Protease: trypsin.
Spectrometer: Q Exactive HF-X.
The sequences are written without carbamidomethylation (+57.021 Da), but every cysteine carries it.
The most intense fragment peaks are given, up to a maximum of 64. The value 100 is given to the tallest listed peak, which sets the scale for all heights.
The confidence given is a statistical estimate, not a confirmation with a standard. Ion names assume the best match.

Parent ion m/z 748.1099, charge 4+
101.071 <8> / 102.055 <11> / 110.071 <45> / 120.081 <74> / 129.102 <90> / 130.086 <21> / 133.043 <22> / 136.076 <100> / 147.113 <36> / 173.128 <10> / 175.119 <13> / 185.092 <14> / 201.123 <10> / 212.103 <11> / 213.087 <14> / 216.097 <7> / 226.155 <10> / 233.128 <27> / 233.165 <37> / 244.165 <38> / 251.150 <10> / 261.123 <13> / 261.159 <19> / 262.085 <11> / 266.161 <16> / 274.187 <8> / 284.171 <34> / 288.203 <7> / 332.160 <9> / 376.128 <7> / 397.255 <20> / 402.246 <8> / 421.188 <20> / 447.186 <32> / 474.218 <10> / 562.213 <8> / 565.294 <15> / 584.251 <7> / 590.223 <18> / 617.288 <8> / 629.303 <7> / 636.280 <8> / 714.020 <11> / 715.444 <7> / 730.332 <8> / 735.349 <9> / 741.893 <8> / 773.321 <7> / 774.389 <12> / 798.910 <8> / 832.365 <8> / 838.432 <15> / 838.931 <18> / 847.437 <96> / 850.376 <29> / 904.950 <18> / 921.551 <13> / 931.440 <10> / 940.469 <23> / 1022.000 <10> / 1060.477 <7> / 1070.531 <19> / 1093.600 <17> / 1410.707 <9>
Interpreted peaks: 147.113: y_1 +K, 284.171: y_2 +H, 397.255: y_3 +I, 921.551: y_9, 1093.600: y_11 +GD, 741.893: y_14(2+) +TCK, 798.910: y_15(2+) +N, 847.437: y_16(2+) +P, 565.294: y_16(3+), 904.950: y_17(2+) +D, 940.469: y_18(2+) +A, 1022.000: y_19(2+) +Y, 1070.531: y_20(2+) +P, 714.020: y_20(3+), 261.159: b_2 +FL, 421.188: b_3 +C, 636.280: b_6 +TGG, 735.349: b_7 +V, 850.376: b_8 +D, 129.102: y_1-H2O, 130.086: y_1-NH3, 266.161: y_2-H2O, 838.432: y_16-H2O(2+), 838.931: y_16-NH3(2+), 832.365: b_8-H2O, 233.165: a_2, 185.092: int DP-CO, 212.103: int PN, 213.087: int DP, 216.097: int NT, 233.128: int PY-CO, 251.150: int IH, 261.123: int PY, 262.085: int CT, 332.160: int PYA, 376.128: int NTC, 447.186: int DPYA, 110.071: imm. H, 120.081: imm. F, 133.043: imm. C(cam), 136.076: imm. Y
Possible sequences:
1. FLCTGGVDPYADPNTCKGDSGGPLIIHK, probability 0.99
PTMs: only the fixed ones
Molecular formula: C130H201N35O42S2
Monoisotopic mass: 2988.4110 Da
Precursor error: -0.2 ppm
Observed mass: 2988.410 Da